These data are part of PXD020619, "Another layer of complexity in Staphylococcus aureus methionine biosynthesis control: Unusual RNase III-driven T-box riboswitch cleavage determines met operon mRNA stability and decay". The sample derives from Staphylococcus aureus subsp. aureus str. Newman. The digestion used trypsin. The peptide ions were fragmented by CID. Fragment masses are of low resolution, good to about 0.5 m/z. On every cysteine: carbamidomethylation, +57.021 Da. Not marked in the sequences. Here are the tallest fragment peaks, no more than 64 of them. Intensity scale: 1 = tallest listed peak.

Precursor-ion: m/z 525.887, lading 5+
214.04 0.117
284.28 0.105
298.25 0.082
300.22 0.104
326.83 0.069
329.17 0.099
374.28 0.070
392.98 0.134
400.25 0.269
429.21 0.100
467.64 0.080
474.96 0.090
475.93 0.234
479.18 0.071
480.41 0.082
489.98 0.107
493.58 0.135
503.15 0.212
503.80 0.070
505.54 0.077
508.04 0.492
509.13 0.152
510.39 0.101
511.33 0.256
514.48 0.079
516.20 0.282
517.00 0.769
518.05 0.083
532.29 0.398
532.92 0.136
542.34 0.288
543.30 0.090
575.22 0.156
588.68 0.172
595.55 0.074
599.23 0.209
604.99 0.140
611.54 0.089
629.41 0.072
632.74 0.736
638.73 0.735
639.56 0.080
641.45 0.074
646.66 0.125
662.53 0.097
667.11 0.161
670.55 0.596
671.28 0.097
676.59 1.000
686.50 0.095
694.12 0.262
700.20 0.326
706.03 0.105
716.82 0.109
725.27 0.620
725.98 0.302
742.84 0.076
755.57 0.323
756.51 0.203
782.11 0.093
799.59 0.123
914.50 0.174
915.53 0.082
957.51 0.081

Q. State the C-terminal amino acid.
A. Lysine (K)

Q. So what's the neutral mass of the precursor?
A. M = (m/z − 1.00728) × 5 = 2624.399 Da.

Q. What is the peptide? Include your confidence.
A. {"SNK[+8.0142]HIYAQIIDDNK[+8.0142]GVTLAQASSK[+8.0142]": "99%"}

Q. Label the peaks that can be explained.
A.
300.22 y6 2+
329.17 y3
400.25 y4
475.93 b8 2+
508.04 b13 3+
510.39 y5-H2O
511.33 y5-NH3
532.29 b9 2+
599.23 y6
638.73 b17 3+
646.66 b11 2+
676.59 b18 3+
700.20 b19 3+
725.27 y14 2+
742.84 b20 3+
782.11 y15 2+
957.51 b17 2+

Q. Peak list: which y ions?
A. y3, y4, y6, y14 and y15.